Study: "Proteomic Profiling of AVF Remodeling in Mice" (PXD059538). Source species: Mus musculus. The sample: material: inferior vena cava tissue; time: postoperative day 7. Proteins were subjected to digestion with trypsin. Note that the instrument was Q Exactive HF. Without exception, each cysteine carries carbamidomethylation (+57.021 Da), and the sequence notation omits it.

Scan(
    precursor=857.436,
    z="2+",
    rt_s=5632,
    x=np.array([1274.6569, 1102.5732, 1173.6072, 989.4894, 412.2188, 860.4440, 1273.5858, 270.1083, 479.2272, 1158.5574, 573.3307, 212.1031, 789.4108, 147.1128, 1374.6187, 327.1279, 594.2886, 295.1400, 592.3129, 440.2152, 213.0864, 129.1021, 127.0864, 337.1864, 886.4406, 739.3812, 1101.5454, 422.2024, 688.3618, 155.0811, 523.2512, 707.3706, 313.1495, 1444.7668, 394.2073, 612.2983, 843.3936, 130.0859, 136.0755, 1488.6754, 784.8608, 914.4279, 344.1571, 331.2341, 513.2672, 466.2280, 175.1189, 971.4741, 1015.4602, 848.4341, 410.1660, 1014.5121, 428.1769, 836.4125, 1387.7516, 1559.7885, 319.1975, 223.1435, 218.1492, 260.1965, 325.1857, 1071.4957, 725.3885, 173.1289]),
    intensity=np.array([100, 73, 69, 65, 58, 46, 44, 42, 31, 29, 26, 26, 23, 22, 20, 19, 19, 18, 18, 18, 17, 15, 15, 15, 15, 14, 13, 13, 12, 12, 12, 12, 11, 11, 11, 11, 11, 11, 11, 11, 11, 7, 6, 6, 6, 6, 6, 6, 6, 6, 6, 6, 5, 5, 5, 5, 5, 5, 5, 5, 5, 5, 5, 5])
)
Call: GPDGLTALEATDNQAIK
Conf.: very strong
Runners-up: n/a
Monoisotopic mass: 1712.8581 Da | Bond coverage: 14 of 16 | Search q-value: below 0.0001 | Source protein: Myotrophin (Mtpn, P62774) | Protein's organism: Mus musculus | Observed mass: 1712.857 Da | Order not fixed by the main ion series: G1-P2, N13-Q14
Identified fragments:
127.0864: a2
129.1021: y1-H2O
130.0859: y1-NH3
147.1128: y1
155.0811: b2
213.0864: int. PD
260.1965: y2
270.1083: b3
327.1279: b4
331.2341: y3
412.2188: a5
422.2024: b5-H2O
440.2152: b5
523.2512: b6-H2O
573.3307: y5
594.2886: b7-H2O
612.2983: b7
688.3618: y6
707.3706: b8-H2O
725.3885: b8
789.4108: y7
836.4125: b9-H2O
848.4341: p-H2O^2
860.4440: y8
971.4741: y9-H2O
989.4894: y9
1102.5732: y10
1173.6072: y11
1274.6569: y12
1387.7516: y13
1444.7668: y14
1559.7885: y15